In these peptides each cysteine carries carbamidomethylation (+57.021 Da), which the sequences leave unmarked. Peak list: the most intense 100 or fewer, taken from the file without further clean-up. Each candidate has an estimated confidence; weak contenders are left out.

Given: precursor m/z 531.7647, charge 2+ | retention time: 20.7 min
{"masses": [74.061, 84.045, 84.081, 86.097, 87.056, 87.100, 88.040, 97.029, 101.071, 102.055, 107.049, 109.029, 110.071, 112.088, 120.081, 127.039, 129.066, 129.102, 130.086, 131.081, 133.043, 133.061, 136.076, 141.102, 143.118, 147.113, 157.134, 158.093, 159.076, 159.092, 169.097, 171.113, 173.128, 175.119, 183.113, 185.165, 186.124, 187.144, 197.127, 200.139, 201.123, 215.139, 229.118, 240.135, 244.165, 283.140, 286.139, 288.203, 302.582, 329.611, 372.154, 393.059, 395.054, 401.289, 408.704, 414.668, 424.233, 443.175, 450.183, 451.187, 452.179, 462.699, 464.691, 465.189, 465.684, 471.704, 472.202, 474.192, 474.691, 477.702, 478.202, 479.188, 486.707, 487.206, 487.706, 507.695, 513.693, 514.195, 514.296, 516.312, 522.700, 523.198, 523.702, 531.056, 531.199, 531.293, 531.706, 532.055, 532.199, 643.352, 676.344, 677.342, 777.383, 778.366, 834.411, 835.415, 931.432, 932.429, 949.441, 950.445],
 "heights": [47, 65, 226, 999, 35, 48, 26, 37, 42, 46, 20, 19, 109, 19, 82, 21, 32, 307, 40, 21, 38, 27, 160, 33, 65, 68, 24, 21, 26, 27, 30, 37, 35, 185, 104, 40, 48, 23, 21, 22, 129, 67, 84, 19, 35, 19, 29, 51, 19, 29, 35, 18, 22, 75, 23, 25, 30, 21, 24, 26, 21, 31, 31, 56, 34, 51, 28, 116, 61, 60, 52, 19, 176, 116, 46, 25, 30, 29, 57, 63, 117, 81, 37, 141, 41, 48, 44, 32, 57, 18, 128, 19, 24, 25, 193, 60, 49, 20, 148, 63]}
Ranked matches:
  LDGTCDIIR, probability 99%
Mods: only the fixed ones; Molecular formula: C43H75N13O16S; Matched intensity: 39%; Bond coverage: 8 of 8; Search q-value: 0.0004; Protein: 26S proteasome regulatory subunit RPN10, putative (PF3D7_0807800, Q8IAR6); Order not shown by the fragments: none
Assignments:
| m/z | ion |
|---|---|
| 175.119 | y1 |
| 288.203 | y2 |
| 401.289 | y3 |
| 516.312 | y4 |
| 676.344 | y5 |
| 777.383 | y6 |
| 834.411 | y7 |
| 949.441 | y8 |
| 229.118 | b2 |
| 286.139 | b3 |
| 158.093 | y1-NH3 |
| 408.704 | y7-H2O²⁺ |
| 931.432 | y8-H2O |
| 201.123 | a2 |
| 74.061 | immonium T |
| 86.097 | immonium L/I |
| 88.040 | immonium D |
| 112.088 | immonium R-NH3 |
| 133.043 | immonium C(cam) |
| 87.100 | immonium L/I isotope |
| 677.342 | y5 isotope |
| 835.415 | y7 isotope |
| 932.429 | y8-H2O isotope |
| 950.445 | y8 isotope |

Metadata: The sample derives from Plasmodium falciparum 3D7. Digestion protease: trypsin. Spectra were acquired by HCD fragmentation; the instrument was Q Exactive HF.